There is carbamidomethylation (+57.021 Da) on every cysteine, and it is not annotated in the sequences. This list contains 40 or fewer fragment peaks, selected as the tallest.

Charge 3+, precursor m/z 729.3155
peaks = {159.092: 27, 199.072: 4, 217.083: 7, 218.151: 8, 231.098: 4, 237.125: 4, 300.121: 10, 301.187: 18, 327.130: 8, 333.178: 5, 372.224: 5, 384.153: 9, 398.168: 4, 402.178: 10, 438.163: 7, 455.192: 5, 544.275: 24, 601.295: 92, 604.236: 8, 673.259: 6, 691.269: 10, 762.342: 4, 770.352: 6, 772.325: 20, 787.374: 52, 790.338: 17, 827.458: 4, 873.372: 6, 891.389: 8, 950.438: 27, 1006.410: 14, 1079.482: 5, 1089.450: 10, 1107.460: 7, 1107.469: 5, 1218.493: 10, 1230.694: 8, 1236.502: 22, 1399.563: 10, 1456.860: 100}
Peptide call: TYHSDSVTDTEYWGPNDAK (confident, 99%)
PTMs: none; Molecular formula: C95H132N24O36; Calculated monoisotopic mass: 2184.9236 Da; Mass error: +0.5 ppm; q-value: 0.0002; Neutral mass: 2184.925 Da; Residues the ladder does not order: T1-H3, S4-D5, P15-N16, A18-K19
Explained peaks: [(159.092, "immonium W"), (199.072, "internal-TD-H2O"), (217.083, "internal-TD"), (218.151, "y2"), (231.098, "internal-TE"), (237.125, "a2"), (327.130, "internal-PND"), (333.178, "y3"), (384.153, "internal-GPND"), (398.168, "internal-PNDA"), (402.178, "b3"), (544.275, "y5"), (601.295, "y6"), (604.236, "b5"), (673.259, "b6-H2O"), (691.269, "b6"), (762.342, "a7"), (770.352, "y7-NH3"), (772.325, "b7-H2O"), (787.374, "y7"), (790.338, "b7"), (873.372, "b8-H2O"), (891.389, "b8"), (950.438, "y8"), (1006.410, "b9"), (1079.482, "y9"), (1089.450, "b10-H2O"), (1107.460, "b10"), (1218.493, "b11-H2O"), (1236.502, "b11"), (1399.563, "b12")]

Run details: Material from Sordaria macrospora was analysed. Recorded for this sample: material: mycelium; medium: Sordaria Westergaard's medium with 50 nM biotin and 40 mg/L arginine; time: 4 days growth; treatment: biotin boost 10 µM, 30 min; extract: biotin affinity purification (Strep-Tactin). Digested with trypsin. The mass spectrometer was Q Exactive HF. Note that fragments of known charge are reported as if singly charged.